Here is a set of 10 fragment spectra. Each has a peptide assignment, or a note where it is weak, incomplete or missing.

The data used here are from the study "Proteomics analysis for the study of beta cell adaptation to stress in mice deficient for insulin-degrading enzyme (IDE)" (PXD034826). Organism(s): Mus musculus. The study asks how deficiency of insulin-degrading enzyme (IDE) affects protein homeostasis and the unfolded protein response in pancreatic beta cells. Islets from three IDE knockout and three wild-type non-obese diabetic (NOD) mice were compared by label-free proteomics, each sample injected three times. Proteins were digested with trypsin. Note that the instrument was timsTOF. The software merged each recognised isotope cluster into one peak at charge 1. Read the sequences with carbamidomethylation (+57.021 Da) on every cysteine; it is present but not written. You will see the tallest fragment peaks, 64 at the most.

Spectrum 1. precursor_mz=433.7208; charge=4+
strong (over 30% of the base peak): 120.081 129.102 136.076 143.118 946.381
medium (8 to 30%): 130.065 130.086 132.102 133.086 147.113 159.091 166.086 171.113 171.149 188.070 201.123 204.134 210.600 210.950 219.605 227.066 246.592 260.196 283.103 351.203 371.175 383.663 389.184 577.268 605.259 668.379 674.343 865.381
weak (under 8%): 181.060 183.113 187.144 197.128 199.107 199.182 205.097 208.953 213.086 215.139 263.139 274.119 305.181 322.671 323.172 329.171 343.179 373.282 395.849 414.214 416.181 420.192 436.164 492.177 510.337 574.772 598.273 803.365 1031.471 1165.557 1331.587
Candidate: GLAPDLPEDLYHLIK and a calcium ion in place of two protons (+37.947 Da), position not fixed by the fragments
Est. probability: 90%
Ion assignments: 946.38: b9, 136.08: immonium Y, 143.12: a2, 129.10: y1-H2O, 147.11: y1, 130.09: y1-NH3, 171.11: b2, 577.27: a6, 260.20: y2, 605.26: b6, 373.28: y3, 187.14: y3++, 414.21: int LYH, 510.34: y4, 492.18: b5

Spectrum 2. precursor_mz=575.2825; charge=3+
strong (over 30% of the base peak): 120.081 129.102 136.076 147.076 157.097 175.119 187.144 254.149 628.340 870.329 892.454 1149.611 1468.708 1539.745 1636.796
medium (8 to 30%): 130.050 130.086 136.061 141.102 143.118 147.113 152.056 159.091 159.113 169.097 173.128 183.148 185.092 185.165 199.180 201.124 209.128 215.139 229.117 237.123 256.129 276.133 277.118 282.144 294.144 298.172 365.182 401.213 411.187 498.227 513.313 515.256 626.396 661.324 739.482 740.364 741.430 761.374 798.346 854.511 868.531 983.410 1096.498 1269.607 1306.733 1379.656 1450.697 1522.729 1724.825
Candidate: SPAAQYVDLLLNPER and a calcium ion in place of two protons (+37.947 Da), position not fixed by the fragments
Est. probability: 90%
Ion assignments: 870.33: b8, 1539.75: y13, 175.12: y1, 1636.80: y14, 1468.71: y12, 136.08: immonium Y, 157.10: a2, 628.34: y5, 185.09: b2, 401.21: y3, 515.26: y4, 854.51: y7, 141.10: int PA-CO, 1522.73: y13-NH3, 761.37: y13-H2O++, 256.13: b3, 1450.70: y12-H2O, 1379.66: y11-H2O, 1096.50: b10, 741.43: y6, 1269.61: y10, 169.10: int PA, 498.23: y4-NH3, 983.41: b9

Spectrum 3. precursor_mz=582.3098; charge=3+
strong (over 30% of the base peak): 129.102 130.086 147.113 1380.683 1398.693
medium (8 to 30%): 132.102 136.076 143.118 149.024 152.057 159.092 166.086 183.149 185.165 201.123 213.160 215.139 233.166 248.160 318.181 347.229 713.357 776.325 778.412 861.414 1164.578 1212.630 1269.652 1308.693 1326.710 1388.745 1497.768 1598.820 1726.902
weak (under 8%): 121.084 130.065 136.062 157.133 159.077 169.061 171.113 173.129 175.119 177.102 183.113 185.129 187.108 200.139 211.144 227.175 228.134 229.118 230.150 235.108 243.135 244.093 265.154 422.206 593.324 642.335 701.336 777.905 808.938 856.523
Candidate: unassigned

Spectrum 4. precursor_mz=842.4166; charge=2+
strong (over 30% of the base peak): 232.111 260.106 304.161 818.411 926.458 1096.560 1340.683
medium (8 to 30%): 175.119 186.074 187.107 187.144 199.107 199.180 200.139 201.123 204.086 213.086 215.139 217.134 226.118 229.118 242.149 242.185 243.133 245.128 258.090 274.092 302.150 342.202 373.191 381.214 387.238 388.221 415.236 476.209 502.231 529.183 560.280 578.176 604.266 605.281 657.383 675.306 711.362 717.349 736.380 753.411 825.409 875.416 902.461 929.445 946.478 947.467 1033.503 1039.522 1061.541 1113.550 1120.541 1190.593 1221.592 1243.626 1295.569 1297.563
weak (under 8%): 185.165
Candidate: DDIPFGITSNSGVFSK
Est. probability: 90%
Theoretical neutral mass: 1682.8152 Da | Bonds covered: 6 of 15 | Order not fixed by the main ion series: D1-I3, G6-I7, S9-V13, F14-K16
Ion assignments: 1340.68: y13, 926.46: y9, 1096.56: y11, 825.41: y8, 302.15: int PFG, 1243.63: y12, 381.21: y3, 415.24: int IPFG

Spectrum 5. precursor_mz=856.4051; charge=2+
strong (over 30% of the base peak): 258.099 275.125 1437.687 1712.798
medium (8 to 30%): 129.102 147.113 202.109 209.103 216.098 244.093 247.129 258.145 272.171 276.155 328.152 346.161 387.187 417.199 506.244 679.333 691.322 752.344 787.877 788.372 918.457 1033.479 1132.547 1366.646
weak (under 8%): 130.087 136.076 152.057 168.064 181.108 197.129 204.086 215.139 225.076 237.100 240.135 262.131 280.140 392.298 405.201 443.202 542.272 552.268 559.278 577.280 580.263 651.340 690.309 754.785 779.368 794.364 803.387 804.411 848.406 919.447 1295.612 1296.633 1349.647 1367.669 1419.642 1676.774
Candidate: HHAAYVN[Deamidated]NLNATEEK
Est. probability: 98%
Theoretical neutral mass: 1710.7962 Da | Bonds covered: 14 of 14 | Order not fixed by the main ion series: none
Ion assignments: 275.13: b2, 1437.69: y13, 1033.48: y9, 328.15: b3-H2O, 209.10: int HA, 247.13: a2, 1132.55: y10, 918.46: y8, 1366.65: y12, 788.37: y14++ M+1, 276.16: y2, 129.10: y1-H2O, 147.11: y1, 417.20: b4, 258.15: y2-H2O, 787.88: y14++, 387.19: y3-H2O, 679.33: b6, 346.16: b3, 506.24: y4, 691.32: y6, 577.28: y5, 580.26: b5, 794.36: b7, 130.09: y1-NH3, 280.14: int HAA, 181.11: int HA-CO, 1295.61: y11, 405.20: y3, 443.20: int HAAY, 804.41: y7, 136.08: immonium Y, 552.27: a5, 779.37: y14-NH3++, 1419.64: b13-NH3, 651.34: a6, 559.28: y5-H2O

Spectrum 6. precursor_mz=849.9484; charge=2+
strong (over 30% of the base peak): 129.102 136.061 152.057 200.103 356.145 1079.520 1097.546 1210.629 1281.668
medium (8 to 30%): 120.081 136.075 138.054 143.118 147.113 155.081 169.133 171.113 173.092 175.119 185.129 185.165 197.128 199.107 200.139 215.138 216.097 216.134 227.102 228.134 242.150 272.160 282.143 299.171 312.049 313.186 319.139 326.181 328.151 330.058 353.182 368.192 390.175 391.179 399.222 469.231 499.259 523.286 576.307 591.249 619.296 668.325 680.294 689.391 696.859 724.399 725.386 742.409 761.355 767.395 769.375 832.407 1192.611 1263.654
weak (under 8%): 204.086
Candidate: QSKPVTTPEEIAQVAT
Est. probability: 85%
Theoretical neutral mass: 1697.8836 Da | Bonds covered: 5 of 15 | Order not fixed by the main ion series: Q1-S2, K3-T7, P8-E10, Q13-T16
Ion assignments: 1097.55: b10, 1281.67: b12, 1210.63: b11, 356.15: int PEE, 742.41: b7, 299.17: int AQV, 1192.61: b11-H2O, 668.33: int PEEIAQ, 173.09: y2-H2O, 469.23: int PEEI, 724.40: b7-H2O, 1263.65: b12-H2O, 272.16: y3-H2O, 725.39: b7-NH3, 399.22: int PVTT, 328.15: int TPE, 313.19: int SKP, 216.10: b2, 523.29: b5-NH3, 696.86: b13-NH3++, 326.18: b3-H2O

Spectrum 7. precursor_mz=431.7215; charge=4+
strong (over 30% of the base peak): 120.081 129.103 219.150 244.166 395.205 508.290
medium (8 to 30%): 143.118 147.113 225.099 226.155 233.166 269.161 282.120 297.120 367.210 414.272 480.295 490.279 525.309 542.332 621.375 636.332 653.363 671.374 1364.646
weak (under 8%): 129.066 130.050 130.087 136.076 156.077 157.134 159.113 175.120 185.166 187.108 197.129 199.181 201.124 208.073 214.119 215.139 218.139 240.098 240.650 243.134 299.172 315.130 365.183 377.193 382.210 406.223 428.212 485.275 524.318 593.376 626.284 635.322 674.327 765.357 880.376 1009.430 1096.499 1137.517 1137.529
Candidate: IFVGGIKEDTEEHHL
Est. probability: 90%
Theoretical neutral mass: 1722.8577 Da | Bonds covered: 7 of 14 | Order not fixed by the main ion series: I1-V3, G4-I6, T10-E12, H14-L15
Ion assignments: 120.08: immonium F, 269.16: y2, 1364.65: y12, 233.17: a2, 1009.43: y8, 136.08: y3+++, 406.22: y3, 1137.52: y9, 880.38: y7, 765.36: y6, 214.12: int VGG

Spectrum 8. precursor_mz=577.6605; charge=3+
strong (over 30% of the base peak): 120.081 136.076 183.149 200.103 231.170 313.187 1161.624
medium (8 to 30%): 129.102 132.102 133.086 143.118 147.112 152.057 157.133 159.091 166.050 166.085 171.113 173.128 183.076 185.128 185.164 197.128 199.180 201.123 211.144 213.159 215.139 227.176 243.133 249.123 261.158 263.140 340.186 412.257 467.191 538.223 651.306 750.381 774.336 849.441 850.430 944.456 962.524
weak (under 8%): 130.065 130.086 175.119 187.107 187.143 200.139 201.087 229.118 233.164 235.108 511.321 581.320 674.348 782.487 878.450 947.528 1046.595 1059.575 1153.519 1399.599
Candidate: AQLVVIAHDVDPIELV
Est. probability: 99%
Theoretical neutral mass: 1729.9614 Da | Bonds covered: 8 of 15 | Order not fixed by the main ion series: A1-Q2, I6-D9, P12-E14, L15-V16
Ion assignments: 1161.62: b11, 200.10: b2, 313.19: b3, 231.17: y2, 183.08: b2-NH3, 340.19: int PIE, 412.26: b4, 213.16: y2-H2O, 467.19: int HDVD, 581.32: b11++, 947.53: b9, 1046.60: b10, 511.32: b5

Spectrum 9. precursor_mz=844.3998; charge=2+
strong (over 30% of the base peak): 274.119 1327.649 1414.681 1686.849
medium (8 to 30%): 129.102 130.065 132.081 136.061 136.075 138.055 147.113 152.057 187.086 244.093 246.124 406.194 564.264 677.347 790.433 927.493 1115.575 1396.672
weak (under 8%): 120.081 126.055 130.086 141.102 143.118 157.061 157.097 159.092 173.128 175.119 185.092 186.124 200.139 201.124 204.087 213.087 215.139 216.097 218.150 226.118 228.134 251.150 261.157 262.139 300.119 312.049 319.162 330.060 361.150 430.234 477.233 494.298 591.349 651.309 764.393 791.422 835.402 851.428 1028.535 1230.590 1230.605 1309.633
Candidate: SWSPDSTHLLSASGDK
Est. probability: 99%
Theoretical neutral mass: 1686.7849 Da | Bonds covered: 14 of 15 | Order not fixed by the main ion series: S1-W2
Ion assignments: 1327.65: y13, 1414.68: y14, 274.12: b2, 246.12: a2, 129.10: y1-H2O, 564.26: y6, 1115.58: y11, 677.35: y7, 147.11: y1, 1396.67: y14-H2O, 790.43: y8, 927.49: y9, 406.19: y4, 130.09: y1-NH3, 213.09: int PD, 361.15: b3, 319.16: y3, 835.40: precursor-H2O++, 300.12: int SPD, 651.31: int PDSTHL, 201.12: int LS, 1309.63: y13-H2O, 477.23: y5, 1230.59: y12, 1028.54: y10, 185.09: int SP, 251.15: int HL, 157.10: int SP-CO, 262.14: y2, 173.13: int LS-CO, 216.10: int ASG, 159.09: immonium W

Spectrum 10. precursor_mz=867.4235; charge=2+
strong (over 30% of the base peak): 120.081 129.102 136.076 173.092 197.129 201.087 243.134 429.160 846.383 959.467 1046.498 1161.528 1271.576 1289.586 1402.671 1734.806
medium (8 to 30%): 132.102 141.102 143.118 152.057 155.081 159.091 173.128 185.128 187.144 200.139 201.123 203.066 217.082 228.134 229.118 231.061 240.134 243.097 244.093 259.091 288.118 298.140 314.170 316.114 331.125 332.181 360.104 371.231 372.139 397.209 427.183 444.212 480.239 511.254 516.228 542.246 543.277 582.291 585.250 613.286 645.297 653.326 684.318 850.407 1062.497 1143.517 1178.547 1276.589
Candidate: KLEGDSTDLSDQIAEL
Est. probability: 99%
Theoretical neutral mass: 1732.8367 Da | Bonds covered: 9 of 15 | Order not fixed by the main ion series: K1-E3, G4-D5, S6-D8, A14-E15
Ion assignments: 1289.59: b12, 243.13: y2-H2O, 959.47: b9, 1161.53: b11, 846.38: b8, 1046.50: b10, 1271.58: b12-H2O, 1402.67: b13, 331.13: int SDQ, 613.29: b6-NH3, 132.10: y1, 1143.52: b11-H2O, 645.30: b12++, 314.17: y3-H2O, 543.28: b5, 444.21: int LSDQ, 371.23: b3, 480.24: b9++, 332.18: y3